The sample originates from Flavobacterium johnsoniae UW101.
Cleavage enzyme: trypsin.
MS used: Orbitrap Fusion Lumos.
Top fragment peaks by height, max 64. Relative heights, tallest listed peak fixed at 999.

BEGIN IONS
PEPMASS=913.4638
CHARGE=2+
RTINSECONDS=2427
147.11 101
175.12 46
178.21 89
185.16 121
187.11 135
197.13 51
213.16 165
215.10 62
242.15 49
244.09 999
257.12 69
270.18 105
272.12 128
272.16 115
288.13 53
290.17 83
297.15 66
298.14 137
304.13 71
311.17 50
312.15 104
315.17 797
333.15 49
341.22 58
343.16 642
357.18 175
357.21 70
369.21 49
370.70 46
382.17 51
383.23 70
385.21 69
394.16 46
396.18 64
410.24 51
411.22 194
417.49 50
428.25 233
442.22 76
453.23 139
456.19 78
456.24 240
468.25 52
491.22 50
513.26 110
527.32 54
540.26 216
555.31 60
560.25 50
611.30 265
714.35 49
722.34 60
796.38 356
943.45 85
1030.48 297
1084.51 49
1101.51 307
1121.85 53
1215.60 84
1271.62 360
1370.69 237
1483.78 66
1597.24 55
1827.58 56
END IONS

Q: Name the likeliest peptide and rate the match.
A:
* AGDVIVGLASFGQASYE[Methyl]K (confidence 90%)

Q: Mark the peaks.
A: 147.11: y1, 290.17: y2, 453.23: y3, 540.26: y4, 611.30: y5, 796.38: y7, 943.45: y8, 1030.48: y9, 1101.51: y10, 1271.62: y12, 1370.69: y13, 1483.78: y14, 244.09: b3, 343.16: b4, 456.24: b5, 555.31: b6, 272.16: y2-H2O, 722.34: y6-NH3, 315.17: a4, 428.25: a5, 527.32: a6, 185.16: internal VI-CO, 187.11: internal DV-CO, 213.16: internal VI, 215.10: internal DV, 242.15: internal GLA, 257.12: internal GQA, 270.18: internal IVG, 272.12: internal GDV, 333.15: internal FGQ, 341.22: internal VGLA, 385.21: internal GDVI, 394.16: internal SYE[Methyl]

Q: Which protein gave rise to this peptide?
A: Phosphoribosylformylglycinamidine cyclo-ligase (Fjoh_2353, A5FHD4), residues 183 to 200.

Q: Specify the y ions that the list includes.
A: y1, y2, y3, y4, y5, y7, y8, y9, y10, y12, y13 and y14.

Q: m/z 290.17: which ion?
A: m/z: 290.17 | Ion: y2 | Description: the last 2 residues (EK), charge 1+